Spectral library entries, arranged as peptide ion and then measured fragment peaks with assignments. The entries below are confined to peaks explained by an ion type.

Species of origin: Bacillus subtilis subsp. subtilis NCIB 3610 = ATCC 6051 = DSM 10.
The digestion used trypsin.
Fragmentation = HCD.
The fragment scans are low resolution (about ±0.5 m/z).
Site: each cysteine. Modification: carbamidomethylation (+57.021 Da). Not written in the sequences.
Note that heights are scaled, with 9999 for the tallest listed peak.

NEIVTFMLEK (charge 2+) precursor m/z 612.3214
216.13 5541 a2
226.16 2937 b2-H2O
244.13 9999 b2
258.14 795 y2-H2O
276.14 1205 y2
340.12 959 b3-NH3
357.20 5087 b3
358.24 584 b3 isotope
389.23 1941 y3
520.24 1675 y4
521.17 558 y4 isotope
667.33 2243 y5
668.38 459 y5 isotope
768.36 5873 y6
769.39 1418 y6 isotope
867.42 7738 y7
868.38 2469 y7 isotope
980.46 4819 y8
981.49 2185 y8 isotope
Confidence in the match: almost certain

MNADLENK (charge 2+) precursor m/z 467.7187
229.10 3216 b2-NH3
243.11 2154 y2-H2O or y4-H2O++
244.11 2401 y2-NH3
246.07 4370 b2
261.17 6306 y2
372.19 2080 y3-H2O
390.16 3208 y3
415.03 2080 b4-NH3
432.21 2227 b4
458.87 9999 parent-H2O++
503.23 5047 y4
618.18 4383 y5
689.24 8037 y6
690.22 3077 y6 isotope
803.20 8467 y7
804.29 5144 y7 isotope
Confidence in the match: almost certain